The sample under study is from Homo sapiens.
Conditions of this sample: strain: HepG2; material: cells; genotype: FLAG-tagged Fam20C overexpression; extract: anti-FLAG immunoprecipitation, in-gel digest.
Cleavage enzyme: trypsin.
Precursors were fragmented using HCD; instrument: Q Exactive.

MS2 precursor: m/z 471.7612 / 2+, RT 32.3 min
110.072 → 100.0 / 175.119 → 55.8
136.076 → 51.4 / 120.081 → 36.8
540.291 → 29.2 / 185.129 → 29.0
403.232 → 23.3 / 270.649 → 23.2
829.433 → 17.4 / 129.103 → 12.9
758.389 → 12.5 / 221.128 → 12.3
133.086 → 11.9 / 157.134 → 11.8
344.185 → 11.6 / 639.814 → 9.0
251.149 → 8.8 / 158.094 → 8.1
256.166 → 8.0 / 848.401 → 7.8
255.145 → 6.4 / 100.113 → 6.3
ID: IAAFHLDR, probability 99%
Chemical formula: C43H67N13O11 | Monoisotopic mass: 941.5083 Da | Precursor mass error: -0.5 ppm | Intensity explained: 76% | Measured neutral mass: 941.508 Da | Order not fixed by the main ion series: L6-D7
Peak identities: y1 175.119, y5²⁺ 344.185, y6 758.389, y7 829.433, b2 185.129, b3 256.166, b4 403.232, b5 540.291, b5²⁺ 270.649, y1-NH3 158.094, a2 157.134, internal-HL 251.149, Imm-H 110.072, Imm-F 120.081